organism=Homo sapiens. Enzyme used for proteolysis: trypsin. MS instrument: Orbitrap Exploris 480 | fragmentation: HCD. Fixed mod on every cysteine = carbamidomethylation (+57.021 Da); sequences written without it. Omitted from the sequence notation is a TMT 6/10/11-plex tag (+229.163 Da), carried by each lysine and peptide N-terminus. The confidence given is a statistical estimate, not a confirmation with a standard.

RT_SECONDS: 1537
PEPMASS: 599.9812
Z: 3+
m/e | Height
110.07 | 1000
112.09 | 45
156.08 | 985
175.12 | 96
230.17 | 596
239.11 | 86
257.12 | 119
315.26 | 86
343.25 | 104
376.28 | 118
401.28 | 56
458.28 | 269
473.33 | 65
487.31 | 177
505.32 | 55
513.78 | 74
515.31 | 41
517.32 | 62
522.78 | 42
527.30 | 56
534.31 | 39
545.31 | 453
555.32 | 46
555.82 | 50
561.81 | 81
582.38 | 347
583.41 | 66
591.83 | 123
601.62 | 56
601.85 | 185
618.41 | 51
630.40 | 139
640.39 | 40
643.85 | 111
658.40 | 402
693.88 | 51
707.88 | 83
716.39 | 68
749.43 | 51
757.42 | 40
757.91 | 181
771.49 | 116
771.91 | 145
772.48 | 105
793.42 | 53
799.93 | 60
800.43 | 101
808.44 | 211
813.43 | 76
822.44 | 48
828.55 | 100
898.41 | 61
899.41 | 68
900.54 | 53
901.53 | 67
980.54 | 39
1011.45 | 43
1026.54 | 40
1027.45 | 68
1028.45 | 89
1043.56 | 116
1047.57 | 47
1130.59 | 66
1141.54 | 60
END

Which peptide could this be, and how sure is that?
IDSLLENDRQQTH (confident, 99%)

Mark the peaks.
156.08 y1
257.12 y2
898.41 y7
1027.45 y8
343.25 b1
458.28 b2
545.31 b3
658.40 b4
239.11 y2-H2O
527.30 b3-H2O
640.39 b4-H2O
315.26 a1
517.32 a3
630.40 a4
110.07 imm. H
112.09 imm. R-NH3
230.17 cleaved tag
899.41 y7 isotope

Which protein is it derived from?
Clusterin (CLU, P10909), residues 159 to 171.

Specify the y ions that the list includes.
y1, y2, y7 and y8.